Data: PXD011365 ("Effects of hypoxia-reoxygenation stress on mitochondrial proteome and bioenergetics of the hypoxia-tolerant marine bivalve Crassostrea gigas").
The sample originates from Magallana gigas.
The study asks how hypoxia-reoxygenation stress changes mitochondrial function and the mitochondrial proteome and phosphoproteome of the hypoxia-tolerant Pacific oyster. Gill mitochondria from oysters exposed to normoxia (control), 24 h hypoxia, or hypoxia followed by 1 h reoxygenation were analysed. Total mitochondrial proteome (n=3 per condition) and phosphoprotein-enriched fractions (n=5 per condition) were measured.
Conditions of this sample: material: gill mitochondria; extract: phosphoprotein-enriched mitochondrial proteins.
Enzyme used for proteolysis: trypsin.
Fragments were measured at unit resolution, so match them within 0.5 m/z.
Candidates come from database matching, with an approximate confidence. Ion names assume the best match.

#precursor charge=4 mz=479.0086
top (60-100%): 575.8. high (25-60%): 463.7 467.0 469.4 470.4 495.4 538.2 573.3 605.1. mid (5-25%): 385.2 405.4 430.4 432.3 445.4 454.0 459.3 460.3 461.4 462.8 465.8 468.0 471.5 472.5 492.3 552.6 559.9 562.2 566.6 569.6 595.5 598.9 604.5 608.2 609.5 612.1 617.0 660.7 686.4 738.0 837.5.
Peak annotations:
- 562.2: y5
- 467.0: y8++
- 495.4: y9++
- 609.5: y11++
- 738.0: y13++
- 538.2: y14+++
- 575.8: y15+++
- 605.1: y16+++
- 405.4: b7++
- 462.8: b8++
- 612.1: b11++
Best match: TSLHKELDGIKEAGTWK
Posterior probability: 0.99
Chemical formula: C85H137N23O27
Monoisotopic mass: 1912.0054 Da
Error: -0.1 ppm
Intensity explained: 42%
Bond coverage: 10 of 16
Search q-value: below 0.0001
Order taken from the database: K5-E6, I10-K11, A13-K17